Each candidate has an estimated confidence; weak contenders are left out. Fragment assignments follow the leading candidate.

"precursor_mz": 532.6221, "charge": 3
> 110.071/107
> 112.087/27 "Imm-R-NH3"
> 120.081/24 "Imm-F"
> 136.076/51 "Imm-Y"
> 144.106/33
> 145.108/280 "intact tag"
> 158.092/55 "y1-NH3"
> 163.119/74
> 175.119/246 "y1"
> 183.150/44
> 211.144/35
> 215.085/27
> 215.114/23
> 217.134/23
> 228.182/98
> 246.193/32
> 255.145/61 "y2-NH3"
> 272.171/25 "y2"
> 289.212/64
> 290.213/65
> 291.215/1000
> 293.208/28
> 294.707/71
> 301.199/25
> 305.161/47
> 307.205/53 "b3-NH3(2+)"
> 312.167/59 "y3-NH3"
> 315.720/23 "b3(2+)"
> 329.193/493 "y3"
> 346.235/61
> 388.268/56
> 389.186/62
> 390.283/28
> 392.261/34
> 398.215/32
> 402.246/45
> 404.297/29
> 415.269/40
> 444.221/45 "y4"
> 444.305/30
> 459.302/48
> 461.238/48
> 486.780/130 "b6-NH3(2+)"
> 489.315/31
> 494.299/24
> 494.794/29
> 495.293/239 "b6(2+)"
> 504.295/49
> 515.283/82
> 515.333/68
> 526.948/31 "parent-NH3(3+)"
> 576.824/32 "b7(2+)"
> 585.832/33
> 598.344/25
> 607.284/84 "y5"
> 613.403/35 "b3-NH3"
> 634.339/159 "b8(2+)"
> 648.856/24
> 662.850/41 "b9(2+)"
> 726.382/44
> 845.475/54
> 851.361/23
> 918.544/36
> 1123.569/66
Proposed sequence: (itraq4)-K(itraq4)GRPFDYN(deam)GPR
ID confidence: almost certain
PTMs: an iTRAQ 4-plex tag on the N-terminus, an iTRAQ 4-plex tag on K1 and deamidation on N8
Elemental formula: C66[13C]6H110N20[15N]2O19
Precursor error: -0.9 ppm
Explained intensity: 43%
Bond coverage: 6 of 10
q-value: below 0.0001
From protein: Protein disulfide-isomerase A4 (Pdia4, P08003)
Position in protein: 253-263
Protein's organism: Mus musculus

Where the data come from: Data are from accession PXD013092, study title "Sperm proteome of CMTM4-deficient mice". The sample under study is from Mus musculus. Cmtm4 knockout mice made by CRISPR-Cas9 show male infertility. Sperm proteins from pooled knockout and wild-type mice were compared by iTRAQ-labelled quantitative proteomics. The sample: material: sperm; itraq mix: Cmtm4 knockout and wild type. Enzyme: trypsin. The mass spectrometer used for acquisition was Q Exactive.